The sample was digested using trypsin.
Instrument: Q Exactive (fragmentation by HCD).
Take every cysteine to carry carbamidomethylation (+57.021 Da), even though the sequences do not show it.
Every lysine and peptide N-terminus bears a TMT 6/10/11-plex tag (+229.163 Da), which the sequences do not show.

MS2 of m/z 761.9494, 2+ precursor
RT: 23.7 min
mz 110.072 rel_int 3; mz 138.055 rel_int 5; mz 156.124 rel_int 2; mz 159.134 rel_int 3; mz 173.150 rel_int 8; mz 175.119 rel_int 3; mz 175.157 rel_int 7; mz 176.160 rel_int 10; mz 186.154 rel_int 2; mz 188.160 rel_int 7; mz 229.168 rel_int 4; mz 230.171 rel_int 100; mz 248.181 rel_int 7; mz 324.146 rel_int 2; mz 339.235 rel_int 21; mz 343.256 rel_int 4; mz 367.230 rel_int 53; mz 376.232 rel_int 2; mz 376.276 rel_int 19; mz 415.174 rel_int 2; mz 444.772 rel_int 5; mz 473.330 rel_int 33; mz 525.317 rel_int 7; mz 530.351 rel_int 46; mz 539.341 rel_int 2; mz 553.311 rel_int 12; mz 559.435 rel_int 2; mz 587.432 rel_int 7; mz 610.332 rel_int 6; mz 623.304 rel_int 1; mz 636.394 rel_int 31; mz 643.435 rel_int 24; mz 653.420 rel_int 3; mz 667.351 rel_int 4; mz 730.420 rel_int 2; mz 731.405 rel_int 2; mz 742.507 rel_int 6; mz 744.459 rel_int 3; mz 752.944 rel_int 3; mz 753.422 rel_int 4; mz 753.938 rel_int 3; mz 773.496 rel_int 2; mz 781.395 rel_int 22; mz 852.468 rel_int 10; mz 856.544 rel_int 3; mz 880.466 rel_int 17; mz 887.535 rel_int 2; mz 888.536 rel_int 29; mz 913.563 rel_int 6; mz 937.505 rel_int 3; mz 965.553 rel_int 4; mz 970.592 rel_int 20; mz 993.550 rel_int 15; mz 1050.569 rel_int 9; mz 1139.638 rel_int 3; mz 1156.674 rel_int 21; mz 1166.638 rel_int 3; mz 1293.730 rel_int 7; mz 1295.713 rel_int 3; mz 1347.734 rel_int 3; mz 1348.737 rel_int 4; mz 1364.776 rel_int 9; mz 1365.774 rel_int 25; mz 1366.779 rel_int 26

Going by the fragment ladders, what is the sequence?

Charge 2+ and m/z 761.9494 put the neutral mass of the precursor at 1521.884 Da.

Stepping through the y ions from the C-terminus, beginning from water plus a proton (19.018):
y1 376.276: +357.258 = K(+229.16)
y2 473.330: +97.054 = P
y3 530.351: +57.021 = G
y4 643.435: +113.084 = L/I
y5 742.507: +99.072 = V
y6 856.544: +114.037 = N
y7 913.563: +57.019 = G
y8 970.592: +57.029 = G
y9 1156.674: +186.082 = W
The whole peptide (MH+) lies 366.22 above the last y ion, matching H with the terminal +229.16

b series from the N-terminal end, starting value H+ (1.007):
b1 367.230: +366.223 = H with the terminal +229.16
b2 553.311: +186.081 = W
b3 610.332: +57.021 = G
b4 667.351: +57.019 = G
b5 781.395: +114.044 = N
b6 880.466: +99.071 = V
b7 993.550: +113.084 = L/I
b8 1050.569: +57.019 = G
End of the b ladder to MH+ - H2O: 454.31 = a gap that fits K(+229.16) + P (order open)

It matches HWGGNVLGPK, which is 1521.882 Da by calculation. The masses do not tell L from I, so that choice is not read from the ladders.

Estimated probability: 0.99
Fragment annotation:
Imm-H	110.072
intact tag	230.171
a1	339.235
b1	367.230
y1	376.276
int(WGGN)	415.174
y2	473.330
a2	525.317
y3	530.351
b2	553.311
b3	610.332
y4	643.435
b4	667.351
y5	742.507
precursor-18^2+	752.944
b5	781.395
a6	852.468
y6	856.544
b6	880.466
y7	913.563
a7	965.553
y8	970.592
b7	993.550
b8	1050.569
y9-17	1139.638
y9	1156.674